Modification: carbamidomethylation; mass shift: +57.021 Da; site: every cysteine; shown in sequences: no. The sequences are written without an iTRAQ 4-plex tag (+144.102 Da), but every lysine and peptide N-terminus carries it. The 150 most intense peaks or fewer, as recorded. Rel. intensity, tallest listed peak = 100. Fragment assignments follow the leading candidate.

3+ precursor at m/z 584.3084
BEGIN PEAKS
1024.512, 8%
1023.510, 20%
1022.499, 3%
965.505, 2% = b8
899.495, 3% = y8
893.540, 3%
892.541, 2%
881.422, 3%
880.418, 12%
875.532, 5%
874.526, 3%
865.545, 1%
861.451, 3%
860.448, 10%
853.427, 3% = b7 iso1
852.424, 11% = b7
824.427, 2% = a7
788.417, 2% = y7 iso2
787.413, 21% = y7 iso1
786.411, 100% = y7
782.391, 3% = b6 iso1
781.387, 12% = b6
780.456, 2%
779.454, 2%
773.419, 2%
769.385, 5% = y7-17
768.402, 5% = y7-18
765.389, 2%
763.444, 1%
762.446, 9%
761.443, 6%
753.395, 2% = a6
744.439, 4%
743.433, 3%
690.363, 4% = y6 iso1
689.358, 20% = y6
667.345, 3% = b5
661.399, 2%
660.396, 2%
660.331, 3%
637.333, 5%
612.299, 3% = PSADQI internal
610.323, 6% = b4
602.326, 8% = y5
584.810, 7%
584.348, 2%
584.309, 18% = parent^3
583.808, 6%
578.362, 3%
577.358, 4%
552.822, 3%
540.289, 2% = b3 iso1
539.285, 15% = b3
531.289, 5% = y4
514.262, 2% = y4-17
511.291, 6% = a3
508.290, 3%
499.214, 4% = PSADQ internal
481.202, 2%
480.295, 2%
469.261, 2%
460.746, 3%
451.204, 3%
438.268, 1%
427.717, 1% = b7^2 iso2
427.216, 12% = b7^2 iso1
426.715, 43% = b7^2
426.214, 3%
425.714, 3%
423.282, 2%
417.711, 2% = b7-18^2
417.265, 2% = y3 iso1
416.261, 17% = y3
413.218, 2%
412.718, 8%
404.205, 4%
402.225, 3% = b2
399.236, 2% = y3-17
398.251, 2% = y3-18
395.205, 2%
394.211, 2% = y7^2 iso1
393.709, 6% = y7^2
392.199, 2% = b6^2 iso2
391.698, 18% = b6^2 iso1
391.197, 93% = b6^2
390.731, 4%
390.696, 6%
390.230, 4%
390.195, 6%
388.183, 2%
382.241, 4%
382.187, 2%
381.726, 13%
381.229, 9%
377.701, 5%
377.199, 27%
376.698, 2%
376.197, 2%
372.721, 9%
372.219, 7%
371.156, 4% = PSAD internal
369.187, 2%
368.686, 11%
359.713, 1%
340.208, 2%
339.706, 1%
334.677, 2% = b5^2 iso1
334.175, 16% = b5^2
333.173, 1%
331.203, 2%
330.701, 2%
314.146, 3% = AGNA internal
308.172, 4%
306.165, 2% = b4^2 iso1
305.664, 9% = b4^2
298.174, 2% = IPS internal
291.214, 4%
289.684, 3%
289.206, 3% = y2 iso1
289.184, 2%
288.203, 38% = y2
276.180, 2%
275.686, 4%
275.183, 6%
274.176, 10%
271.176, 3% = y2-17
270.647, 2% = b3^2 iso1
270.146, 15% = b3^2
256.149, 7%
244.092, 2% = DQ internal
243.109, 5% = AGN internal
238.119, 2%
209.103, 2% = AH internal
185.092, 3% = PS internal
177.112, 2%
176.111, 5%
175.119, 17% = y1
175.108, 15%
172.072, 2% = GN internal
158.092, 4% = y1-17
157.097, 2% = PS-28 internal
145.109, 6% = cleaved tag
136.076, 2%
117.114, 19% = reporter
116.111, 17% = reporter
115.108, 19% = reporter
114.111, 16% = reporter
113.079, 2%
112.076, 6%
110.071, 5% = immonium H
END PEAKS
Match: WAHAGNAIPSADQIR
Confidence: very strong
Also possible: nothing close
Monoisotopic mass: 1749.9033 Da; Precursor mass error: +0.1 ppm; Share of listed intensity explained: 65%; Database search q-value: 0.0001; Species: Mus musculus; Cleavage: one end was not made by the enzyme; Order not fixed by the main ion series: W1-A2

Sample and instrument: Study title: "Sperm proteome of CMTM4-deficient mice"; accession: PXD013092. Origin (species): Mus musculus. Experimental condition: material: sperm; itraq mix: Cmtm4 knockout and wild type. The protease used was trypsin. The mass spectrometer was Q Exactive.